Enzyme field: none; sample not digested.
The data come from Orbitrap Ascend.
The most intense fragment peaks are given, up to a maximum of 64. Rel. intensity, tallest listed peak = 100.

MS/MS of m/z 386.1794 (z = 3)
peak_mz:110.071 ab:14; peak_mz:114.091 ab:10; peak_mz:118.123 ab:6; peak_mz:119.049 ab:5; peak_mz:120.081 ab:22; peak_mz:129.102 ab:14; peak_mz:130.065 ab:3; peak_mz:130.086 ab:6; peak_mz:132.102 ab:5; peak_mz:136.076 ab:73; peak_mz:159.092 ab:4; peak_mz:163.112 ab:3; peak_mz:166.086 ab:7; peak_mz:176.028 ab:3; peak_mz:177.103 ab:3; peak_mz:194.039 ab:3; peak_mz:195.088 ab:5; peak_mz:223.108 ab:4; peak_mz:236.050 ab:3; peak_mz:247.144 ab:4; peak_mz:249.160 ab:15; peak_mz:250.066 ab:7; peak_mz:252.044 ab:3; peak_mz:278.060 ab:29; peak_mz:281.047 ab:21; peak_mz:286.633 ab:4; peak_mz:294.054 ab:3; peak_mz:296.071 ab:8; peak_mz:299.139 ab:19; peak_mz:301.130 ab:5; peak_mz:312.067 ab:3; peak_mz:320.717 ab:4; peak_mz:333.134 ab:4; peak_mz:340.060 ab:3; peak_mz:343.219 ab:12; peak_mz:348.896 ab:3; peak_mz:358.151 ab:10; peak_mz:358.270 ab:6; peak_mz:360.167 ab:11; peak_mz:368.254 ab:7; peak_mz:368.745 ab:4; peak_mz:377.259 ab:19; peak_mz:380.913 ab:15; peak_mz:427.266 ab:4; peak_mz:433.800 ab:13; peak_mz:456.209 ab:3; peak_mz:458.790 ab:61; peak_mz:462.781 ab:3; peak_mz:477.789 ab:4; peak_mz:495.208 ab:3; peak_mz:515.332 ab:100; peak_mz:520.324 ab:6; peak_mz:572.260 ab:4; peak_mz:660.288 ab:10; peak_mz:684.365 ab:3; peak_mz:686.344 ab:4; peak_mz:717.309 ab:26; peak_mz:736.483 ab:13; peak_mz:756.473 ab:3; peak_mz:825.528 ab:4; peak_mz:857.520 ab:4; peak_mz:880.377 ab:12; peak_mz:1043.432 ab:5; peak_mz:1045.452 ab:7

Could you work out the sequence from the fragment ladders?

Precursor m/z 386.1794 at 3+ works out to 1155.516 Da neutral mass.

y ions: C-terminus first, starting mass water plus a proton (19.018):
y1 166.086: +147.068 = F
y2 223.108: +57.022 = G
y3 360.167: +137.059 = H
y5 660.288: +300.121 = possibly H + Y, or N + W
y6 717.309: +57.021 = G
y7 880.377: +163.068 = Y
y8 1043.432: +163.055 = Y
Last y -> MH+ (whole peptide): 113.09 = L/I

What the steps support is LYYG<gap 300.121>HGF; they leave the rest open. I and L are not distinguished.

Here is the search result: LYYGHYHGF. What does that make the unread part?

300.121 Da is HY, whose residues add up to 300.122.
Its calculated mass is 1155.514 Da, and the precursor gives 1155.516.

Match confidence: 0.99
Peak labels:
m/z 110.071: H immonium
m/z 120.081: F immonium
m/z 136.076: Y immonium
m/z 166.086: y1
m/z 223.108: y2
m/z 249.160: a2
m/z 358.151: int YGH
m/z 360.167: y3
m/z 495.208: int GHYH
m/z 660.288: y5
m/z 717.309: y6
m/z 880.377: y7
m/z 1043.432: y8